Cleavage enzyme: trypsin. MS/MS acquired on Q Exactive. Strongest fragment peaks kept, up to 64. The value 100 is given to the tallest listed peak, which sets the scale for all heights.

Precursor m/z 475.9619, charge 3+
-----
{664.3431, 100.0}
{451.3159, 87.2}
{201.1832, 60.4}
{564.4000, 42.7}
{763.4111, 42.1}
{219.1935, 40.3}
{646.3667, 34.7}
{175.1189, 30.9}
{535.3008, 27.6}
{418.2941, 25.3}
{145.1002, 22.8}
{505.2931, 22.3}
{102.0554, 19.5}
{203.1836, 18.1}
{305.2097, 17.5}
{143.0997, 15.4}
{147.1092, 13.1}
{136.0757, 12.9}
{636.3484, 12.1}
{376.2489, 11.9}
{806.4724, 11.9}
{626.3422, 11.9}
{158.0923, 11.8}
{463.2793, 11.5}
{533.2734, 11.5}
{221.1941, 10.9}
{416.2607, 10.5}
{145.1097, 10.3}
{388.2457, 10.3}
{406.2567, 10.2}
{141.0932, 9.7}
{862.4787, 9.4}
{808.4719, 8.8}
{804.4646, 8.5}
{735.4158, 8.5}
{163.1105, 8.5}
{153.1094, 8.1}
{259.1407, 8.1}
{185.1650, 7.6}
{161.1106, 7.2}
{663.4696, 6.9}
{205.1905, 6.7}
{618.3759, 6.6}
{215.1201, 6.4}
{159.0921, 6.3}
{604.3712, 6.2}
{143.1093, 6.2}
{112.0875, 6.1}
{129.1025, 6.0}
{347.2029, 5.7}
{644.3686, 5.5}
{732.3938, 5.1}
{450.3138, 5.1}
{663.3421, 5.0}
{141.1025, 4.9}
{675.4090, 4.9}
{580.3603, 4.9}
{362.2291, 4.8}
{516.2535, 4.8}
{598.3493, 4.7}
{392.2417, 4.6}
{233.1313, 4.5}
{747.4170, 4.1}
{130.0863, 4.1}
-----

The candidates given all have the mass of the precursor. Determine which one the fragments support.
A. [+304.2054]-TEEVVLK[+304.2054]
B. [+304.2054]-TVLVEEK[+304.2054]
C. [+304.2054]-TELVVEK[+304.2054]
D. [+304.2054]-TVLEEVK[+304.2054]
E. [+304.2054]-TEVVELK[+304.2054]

(A)
b and y ions that find a matching peak: 8 for A, 4 for B, 4 for C, 3 for D and 5 for E.

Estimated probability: 99%
Peak labels: [(664.3431, "b3"), (451.3159, "y1"), (564.4000, "y2"), (763.4111, "b4"), (535.3008, "b2"), (102.0554, "E immonium"), (305.2097, "intact tag"), (636.3484, "a3"), (406.2567, "b1"), (862.4787, "b5"), (735.4158, "a4"), (663.4696, "y3")]